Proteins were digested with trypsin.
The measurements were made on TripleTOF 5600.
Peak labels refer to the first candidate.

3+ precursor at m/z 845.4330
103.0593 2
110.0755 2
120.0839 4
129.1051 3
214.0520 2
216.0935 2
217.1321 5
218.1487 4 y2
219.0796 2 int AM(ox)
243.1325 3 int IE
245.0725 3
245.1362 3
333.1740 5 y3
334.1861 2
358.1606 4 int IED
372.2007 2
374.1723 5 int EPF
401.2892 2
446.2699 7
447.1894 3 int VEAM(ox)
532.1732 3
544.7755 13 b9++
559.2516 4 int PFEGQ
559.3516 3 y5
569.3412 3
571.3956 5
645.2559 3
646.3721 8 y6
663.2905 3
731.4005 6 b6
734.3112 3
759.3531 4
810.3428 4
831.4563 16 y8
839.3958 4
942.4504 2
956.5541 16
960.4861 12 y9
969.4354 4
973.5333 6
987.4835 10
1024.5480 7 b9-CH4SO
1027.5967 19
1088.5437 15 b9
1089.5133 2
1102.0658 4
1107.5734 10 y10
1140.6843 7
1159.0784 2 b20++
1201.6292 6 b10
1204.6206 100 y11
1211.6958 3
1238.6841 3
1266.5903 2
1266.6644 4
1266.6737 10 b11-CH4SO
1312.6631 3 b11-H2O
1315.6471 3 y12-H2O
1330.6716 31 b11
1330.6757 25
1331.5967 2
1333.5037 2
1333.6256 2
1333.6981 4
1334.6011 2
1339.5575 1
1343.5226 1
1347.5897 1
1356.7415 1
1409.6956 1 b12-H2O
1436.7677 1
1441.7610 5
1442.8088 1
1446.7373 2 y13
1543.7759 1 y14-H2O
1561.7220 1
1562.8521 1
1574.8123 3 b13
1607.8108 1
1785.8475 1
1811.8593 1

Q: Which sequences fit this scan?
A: KRVEAM(ox)IEDLEPFEGQSLLDAK
Chance of being right: 99%
Next best: none found

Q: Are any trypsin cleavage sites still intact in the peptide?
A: No cut occurred after K1 and R2, so the count is 2.

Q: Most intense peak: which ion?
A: m/z 1204.6206: y11, the last 11 residues (PFEGQSLLDAK), charge 1+.